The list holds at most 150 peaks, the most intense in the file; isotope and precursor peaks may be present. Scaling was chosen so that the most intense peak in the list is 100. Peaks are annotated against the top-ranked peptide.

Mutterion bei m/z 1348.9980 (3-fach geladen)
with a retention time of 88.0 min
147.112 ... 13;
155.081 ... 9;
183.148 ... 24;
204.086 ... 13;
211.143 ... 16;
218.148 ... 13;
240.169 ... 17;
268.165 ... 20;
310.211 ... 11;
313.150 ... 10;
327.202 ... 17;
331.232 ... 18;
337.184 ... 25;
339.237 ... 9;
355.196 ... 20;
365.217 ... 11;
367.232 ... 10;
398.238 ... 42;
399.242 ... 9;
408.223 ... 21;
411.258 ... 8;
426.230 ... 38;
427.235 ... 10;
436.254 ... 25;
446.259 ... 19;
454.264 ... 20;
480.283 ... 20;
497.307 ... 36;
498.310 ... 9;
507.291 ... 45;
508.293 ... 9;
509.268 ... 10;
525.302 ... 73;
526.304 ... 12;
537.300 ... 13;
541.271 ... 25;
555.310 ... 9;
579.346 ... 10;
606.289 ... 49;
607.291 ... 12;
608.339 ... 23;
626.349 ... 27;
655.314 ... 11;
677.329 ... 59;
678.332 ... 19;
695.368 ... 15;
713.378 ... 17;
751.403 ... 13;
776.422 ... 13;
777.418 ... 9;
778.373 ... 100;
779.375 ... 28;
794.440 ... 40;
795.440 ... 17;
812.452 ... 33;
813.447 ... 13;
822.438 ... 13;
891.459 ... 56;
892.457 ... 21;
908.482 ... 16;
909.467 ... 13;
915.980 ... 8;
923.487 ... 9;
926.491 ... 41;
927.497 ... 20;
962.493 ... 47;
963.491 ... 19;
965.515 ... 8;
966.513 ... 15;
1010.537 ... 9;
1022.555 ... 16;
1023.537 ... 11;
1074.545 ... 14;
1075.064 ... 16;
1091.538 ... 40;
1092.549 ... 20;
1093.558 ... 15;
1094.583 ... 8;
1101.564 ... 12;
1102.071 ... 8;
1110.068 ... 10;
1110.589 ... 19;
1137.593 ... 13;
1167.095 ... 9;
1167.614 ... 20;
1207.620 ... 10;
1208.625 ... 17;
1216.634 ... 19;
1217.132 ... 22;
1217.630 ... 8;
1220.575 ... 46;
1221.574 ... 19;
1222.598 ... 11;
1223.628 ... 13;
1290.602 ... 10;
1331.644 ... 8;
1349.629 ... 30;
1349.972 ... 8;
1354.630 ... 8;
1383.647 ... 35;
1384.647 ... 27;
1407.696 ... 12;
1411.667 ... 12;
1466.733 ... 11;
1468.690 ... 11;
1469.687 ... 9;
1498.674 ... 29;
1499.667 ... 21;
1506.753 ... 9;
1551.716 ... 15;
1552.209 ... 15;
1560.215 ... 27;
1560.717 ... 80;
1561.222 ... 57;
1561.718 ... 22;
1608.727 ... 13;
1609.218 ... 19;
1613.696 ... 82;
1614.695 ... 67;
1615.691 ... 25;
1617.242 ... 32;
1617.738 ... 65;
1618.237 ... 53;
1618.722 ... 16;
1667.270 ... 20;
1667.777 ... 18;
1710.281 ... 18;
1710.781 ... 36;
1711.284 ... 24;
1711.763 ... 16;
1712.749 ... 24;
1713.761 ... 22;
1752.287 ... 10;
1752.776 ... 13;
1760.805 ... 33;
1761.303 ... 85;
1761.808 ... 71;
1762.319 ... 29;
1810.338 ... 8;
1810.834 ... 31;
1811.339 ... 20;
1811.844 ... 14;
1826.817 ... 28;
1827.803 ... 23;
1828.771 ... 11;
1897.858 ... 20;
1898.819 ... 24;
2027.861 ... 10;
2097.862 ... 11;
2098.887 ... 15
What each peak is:
147.11	y1
155.08	internal-GP
183.15	internal-PI-CO
211.14	internal-PI
218.15	y2
268.17	internal-GPI
310.21	internal-PIV
313.15	b4
331.23	y3
339.24	internal-KPI
355.20	internal-SGPI
367.23	internal-GPIV
398.24	a5
399.24	a5 13C
408.22	b5-H2O
411.26	internal-PIVT
426.23	b5
427.24	b5 13C
446.26	y4
497.31	a6
498.31	a6 13C
507.29	b6-H2O
508.29	b6-H2O 13C
525.30	b6
526.30	b6 13C
541.27	internal-PSNNK
606.29	y5
607.29	y5 13C
608.34	b7-H2O
626.35	b7
677.33	y6
678.33	y6 13C
695.37	b8-H2O
713.38	b8
778.37	y7
779.38	y7 13C
794.44	b9-H2O
795.44	b9-H2O 13C
812.45	b9
891.46	y8
892.46	y8 13C
908.48	b10-H2O
909.47	b10-NH3
915.98	b19-H2O(2+)
926.49	b10
927.50	b10 13C
962.49	y9
963.49	y9 13C
965.52	b20-H2O(2+)
1023.54	b11
1074.55	b22(2+)
1091.54	y10
1092.55	y10 13C
1093.56	y10 13C2
1101.56	b23-NH3(2+)
1102.07	b23-NH3(2+) 13C
1110.07	b23(2+)
1110.59	b12
1167.10	b24(2+)
1207.62	b25-H2O(2+)
1216.63	b25(2+)
1217.13	b25(2+) 13C
1217.63	b25(2+) 13C2
1220.58	y11
1221.57	y11 13C
1331.64	b27(2+)
1383.65	y12
1384.65	y12 13C
1466.73	b15
1468.69	b29-H2O(2+)
1498.67	y13
1499.67	y13 13C
1551.72	y29-NH3(2+)
1552.21	y29-NH3(2+) 13C
1560.22	y29(2+)
1560.72	y29(2+) 13C
1561.22	y29(2+) 13C2
1561.72	y29(2+) 13C3
1608.73	y30-NH3(2+)
1609.22	y30-NH3(2+) 13C
1613.70	y14
1614.70	y14 13C
1615.69	y14 13C2
1617.24	y30(2+)
1617.74	y30(2+) 13C
1618.24	y30(2+) 13C2
1710.28	y32(2+)
1710.78	y32(2+) 13C
1711.28	y32(2+) 13C2
1712.75	y15
1713.76	y15 13C
1752.29	y33-NH3(2+)
1752.78	y33-NH3(2+) 13C
1760.81	y33(2+)
1761.30	y33(2+) 13C
1761.81	y33(2+) 13C2
1762.32	y33(2+) 13C3
1810.34	y34(2+)
1810.83	y34(2+) 13C
1811.34	y34(2+) 13C2
1811.84	y34(2+) 13C3
1826.82	y16
1897.86	y17
Peptide: ASGPIVTSVNPSNNKPIATVAEANVDDYEEALTAC(cam)DLAK
Posterior probability: 0.99
Other candidates: none found
Chemical formula: C172H278N46O64S | Calculated mass: 4043.9634 Da | Intensity explained: 80% | Cleavages seen: 27 of 38 | Source protein: aldehyde dehydrogenase (NAD(+)) (AXG93_2782s1170, A0A176WSL2) | Order not shown by the fragments: A1-P4, N13-K15, P16-E22

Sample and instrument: The sample was prepared from Marchantia polymorpha. Sample details: run type: fraction series; material: thallus with rhizoids; pooled conditions: Tak-1, Tak-2, Mpfer-1, Mpmri-1; extract: strong cation exchange fractionation; fraction: SCX fraction 6. Proteins were digested with trypsin. Acquisition: HCD on Q Exactive Plus.